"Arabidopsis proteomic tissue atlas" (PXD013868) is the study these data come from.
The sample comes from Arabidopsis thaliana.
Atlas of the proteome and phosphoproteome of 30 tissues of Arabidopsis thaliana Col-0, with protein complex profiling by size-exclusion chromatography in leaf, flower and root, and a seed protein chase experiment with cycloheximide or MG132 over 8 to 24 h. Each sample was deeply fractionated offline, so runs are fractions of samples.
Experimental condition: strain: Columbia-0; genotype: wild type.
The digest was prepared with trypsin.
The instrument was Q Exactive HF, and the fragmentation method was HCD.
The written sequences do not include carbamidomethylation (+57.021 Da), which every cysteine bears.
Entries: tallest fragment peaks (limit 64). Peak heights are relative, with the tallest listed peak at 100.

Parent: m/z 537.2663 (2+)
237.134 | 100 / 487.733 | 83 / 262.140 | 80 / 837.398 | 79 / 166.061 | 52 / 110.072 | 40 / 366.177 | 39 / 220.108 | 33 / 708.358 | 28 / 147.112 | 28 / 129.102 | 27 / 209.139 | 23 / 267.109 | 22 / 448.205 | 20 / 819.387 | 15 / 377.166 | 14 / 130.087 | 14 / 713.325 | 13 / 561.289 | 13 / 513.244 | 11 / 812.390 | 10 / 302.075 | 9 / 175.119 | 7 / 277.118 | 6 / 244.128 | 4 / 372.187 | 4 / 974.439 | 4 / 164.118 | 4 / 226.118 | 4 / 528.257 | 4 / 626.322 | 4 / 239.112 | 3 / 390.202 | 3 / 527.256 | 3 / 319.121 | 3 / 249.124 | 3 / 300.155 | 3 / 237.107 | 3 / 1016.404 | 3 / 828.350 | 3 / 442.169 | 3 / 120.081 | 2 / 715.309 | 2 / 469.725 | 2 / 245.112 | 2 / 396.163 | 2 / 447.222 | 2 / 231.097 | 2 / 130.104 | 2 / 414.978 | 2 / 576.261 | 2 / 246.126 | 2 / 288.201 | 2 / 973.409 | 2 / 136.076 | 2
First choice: VHEFLADDK, 99%
Mods: none
Chemical formula: C48H72N12O16
Explained intensity: 80%
Cleavages seen: 8 of 8
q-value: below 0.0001
Neutral mass: 1072.518 Da
Explained peaks: 110.072 imm(H); 120.081 imm(F); 129.102 y1-H2O; 130.087 y1-NH3; 130.104 y1-H2O isotope; 147.112 y1; 209.139 a2; 237.134 b2; 239.112 HE-CO internal; 244.128 y2-H2O; 245.112 y2-NH3; 249.124 EF-CO internal; 262.140 y2; 267.109 HE internal; 277.118 EF internal; 300.155 LAD internal; 366.177 b3; 377.166 y3; 390.202 EFL internal; 447.222 FLAD internal; 448.205 y4; 487.733 y8++; 513.244 b4; 528.257 prec-H2O++; 561.289 y5; 626.322 b5; 708.358 y6; 812.390 b7; 819.387 y7-H2O; 837.398 y7